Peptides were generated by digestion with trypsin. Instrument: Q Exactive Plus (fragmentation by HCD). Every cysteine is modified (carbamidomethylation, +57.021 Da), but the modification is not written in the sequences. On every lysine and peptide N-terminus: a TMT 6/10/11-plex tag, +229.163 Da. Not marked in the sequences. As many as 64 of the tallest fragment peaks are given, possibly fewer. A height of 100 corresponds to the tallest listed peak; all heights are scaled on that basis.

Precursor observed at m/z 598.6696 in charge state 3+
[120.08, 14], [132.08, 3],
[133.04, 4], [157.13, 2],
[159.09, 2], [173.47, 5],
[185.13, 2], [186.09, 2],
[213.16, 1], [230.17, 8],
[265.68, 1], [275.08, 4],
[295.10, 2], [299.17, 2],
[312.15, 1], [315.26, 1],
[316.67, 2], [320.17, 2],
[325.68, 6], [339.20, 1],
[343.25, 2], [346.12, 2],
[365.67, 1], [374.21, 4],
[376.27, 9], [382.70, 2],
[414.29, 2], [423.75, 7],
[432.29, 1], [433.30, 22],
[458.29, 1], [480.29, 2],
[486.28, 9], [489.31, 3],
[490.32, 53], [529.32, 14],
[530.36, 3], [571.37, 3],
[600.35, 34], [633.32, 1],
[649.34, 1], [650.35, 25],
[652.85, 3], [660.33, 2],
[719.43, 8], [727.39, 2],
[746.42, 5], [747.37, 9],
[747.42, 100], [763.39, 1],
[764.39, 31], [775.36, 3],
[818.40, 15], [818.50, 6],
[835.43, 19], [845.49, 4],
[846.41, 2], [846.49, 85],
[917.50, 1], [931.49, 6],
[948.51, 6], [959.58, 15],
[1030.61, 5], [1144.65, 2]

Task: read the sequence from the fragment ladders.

The precursor is at m/z 598.6696, its charge is 3+, and its neutral mass is 1792.987 Da.

y ions in order from the C-terminus, measured from water plus a proton (19.018):
y1 376.27: +357.25 = K(+229.16)
y2 433.30: +57.03 = G
y3 490.32: +57.02 = G
y4 650.35: +160.03 = C(+57.02)
y5 764.39: +114.04 = N
y6 835.43: +71.04 = A
y7 948.51: +113.08 = L/I
MH+ minus the last y ion: 845.48 = a gap (residues unknown)

b-ion series, N-terminus onward, starting at 1.007 (a proton):
b1 343.25: +342.24 = L/I with the terminal +229.16
b2 414.29: +71.04 = A
b3 529.32: +115.03 = D
b4 600.35: +71.03 = A
b5 747.42: +147.07 = F
b6 846.49: +99.07 = V
b7 959.58: +113.09 = L/I
b8 1030.61: +71.03 = A
b9 1144.65: +114.04 = N

Answer: the peptide is IADAFVLANCGGK, with calculated mass 1792.991 Da. The masses do not tell L from I, so that choice is not read from the ladders.

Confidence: 0.99
Peaks accounted for: 120.08 [imm(F)]; 133.04 [imm(C(cam))]; 157.13 [LA-CO internal]; 185.13 [LA internal]; 186.09 [AN internal]; 213.16 [VL internal]; 230.17 [intact tag]; 275.08 [NC internal]; 299.17 [LAN internal]; 315.26 [a1]; 325.68 [y4^2]; 343.25 [b1]; 346.12 [ANC internal]; 376.27 [y1]; 382.70 [y5^2]; 414.29 [b2]; 433.30 [y2]; 490.32 [y3]; 529.32 [b3]; 600.35 [b4]; 633.32 [y4-NH3]; 650.35 [y4]; 719.43 [a5]; 747.37 [y5-NH3]; 747.42 [b5]; 764.39 [y5]; 818.40 [y6-NH3]; 818.50 [a6]; 835.43 [y6]; 846.49 [b6]; 931.49 [y7-NH3]; 948.51 [y7]; 959.58 [b7]; 1030.61 [b8]; 1144.65 [b9]